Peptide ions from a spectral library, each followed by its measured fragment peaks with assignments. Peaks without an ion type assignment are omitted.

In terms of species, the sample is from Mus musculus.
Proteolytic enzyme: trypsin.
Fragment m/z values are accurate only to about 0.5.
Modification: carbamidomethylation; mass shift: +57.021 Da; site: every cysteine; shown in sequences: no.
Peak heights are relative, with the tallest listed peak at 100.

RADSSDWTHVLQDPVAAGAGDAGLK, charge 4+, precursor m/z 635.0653
110.04	10	immonium H
147.10	3	y1
159.15	2	immonium W
200.12	3	a2
317.29	5	y3
343.18	3	b3
388.26	10	y4
389.31	3	y4 iso1
503.40	3	y5
519.91	12	b9-H2O^2+
528.92	35	b9^2+
560.39	13	y6
561.35	3	y6 iso1
578.26	22	b10^2+
631.35	7	y7
632.30	11	b6
688.37	25	y8
689.46	12	y8 iso1
698.76	9	b12^2+
747.64	8	b13-H2O^2+
756.60	100	b13^2+
759.43	14	y9
760.52	8	y9 iso1
805.09	11	b14^2+
818.37	3	b7
830.50	19	y10
831.46	10	y10 iso1
854.68	8	b15^2+
919.39	8	b8
920.40	5	b8 iso1
1056.52	3	b9
Estimated probability: 0.99

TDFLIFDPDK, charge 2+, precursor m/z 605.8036
120.11	100	immonium F
129.12	41	y1-H2O
147.07	14	y1
199.15	16	b2-H2O
217.09	38	b2
262.12	20	y2
359.17	74	y3
360.19	12	y3 iso1
364.18	27	b3
459.24	9	b4-H2O
474.15	19	y4
477.36	13	b4
621.19	17	y5
734.37	27	y6
735.35	10	y6 iso1
847.38	8	y7
994.48	9	y8
Estimated probability: 0.99